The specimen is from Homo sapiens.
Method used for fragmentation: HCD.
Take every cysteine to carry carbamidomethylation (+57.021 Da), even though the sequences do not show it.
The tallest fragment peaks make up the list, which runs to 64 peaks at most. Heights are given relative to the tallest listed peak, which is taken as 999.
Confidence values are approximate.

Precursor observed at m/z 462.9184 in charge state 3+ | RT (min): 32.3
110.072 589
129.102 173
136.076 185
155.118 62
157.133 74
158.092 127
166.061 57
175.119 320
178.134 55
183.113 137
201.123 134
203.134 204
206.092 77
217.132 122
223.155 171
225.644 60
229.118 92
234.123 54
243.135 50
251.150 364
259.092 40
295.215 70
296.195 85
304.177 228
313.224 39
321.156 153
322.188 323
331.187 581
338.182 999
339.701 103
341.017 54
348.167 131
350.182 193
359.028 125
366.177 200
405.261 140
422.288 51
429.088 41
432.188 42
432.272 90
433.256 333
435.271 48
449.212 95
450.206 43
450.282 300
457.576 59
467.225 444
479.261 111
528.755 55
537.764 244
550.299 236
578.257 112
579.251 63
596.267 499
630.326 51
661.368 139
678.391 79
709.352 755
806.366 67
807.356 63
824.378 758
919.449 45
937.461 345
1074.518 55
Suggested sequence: KAIHLDLEEYR - 99%
PTMs: none
Mass error: +2.2 ppm
Explained intensity: 82%
Bonds covered: 8 of 10
Protein: Beta-Ala-His dipeptidase (CNDP1, Q96KN2)
Residues: 311-321
Organism: Homo sapiens
Neutral mass: 1385.733 Da
Matched peaks:
110.072 589 imm. H
129.102 173 n/a
136.076 185 imm. Y
155.118 62 n/a
157.133 74 n/a
158.092 127 y(1)-NH3
166.061 57 n/a
175.119 320 y(1)
178.134 55 n/a
183.113 137 b(2)-NH3
201.123 134 int(LD-CO)
203.134 204 n/a
206.092 77 n/a
217.132 122 b(4)-NH3++
223.155 171 int(IH-CO)
225.644 60 b(4)++
229.118 92 int(LD)
234.123 54 n/a
243.135 50 int(LE)
251.150 364 int(IH)
259.092 40 int(EE)
295.215 70 b(3)-H2O
296.195 85 b(3)-NH3
304.177 228 n/a
313.224 39 b(3)
321.156 153 y(2)-NH3
322.188 323 int(AIH)
331.187 581 b(6)-NH3++
338.182 999 y(2)
339.701 103 b(6)++
341.017 54 n/a
348.167 131 n/a
350.182 193 n/a
359.028 125 n/a
366.177 200 int(HLD)
405.261 140 n/a
422.288 51 a(4)
429.088 41 n/a
432.188 42 n/a
432.272 90 b(4)-H2O
433.256 333 b(4)-NH3
435.271 48 int(AIHL)
449.212 95 y(3)-H2O
450.206 43 n/a
450.282 300 b(4)
457.576 59 n/a
467.225 444 y(3)
479.261 111 int(IHLD)
528.755 55 y(8)-H2O++
537.764 244 y(8)++
550.299 236 n/a
578.257 112 y(4)-H2O
579.251 63 n/a
596.267 499 y(4)
630.326 51 n/a
661.368 139 b(6)-NH3
678.391 79 b(6)
709.352 755 y(5)
806.366 67 y(6)-H2O
807.356 63 y(6)-NH3
824.378 758 y(6)
919.449 45 y(7)-H2O
937.461 345 y(7)
1074.518 55 y(8)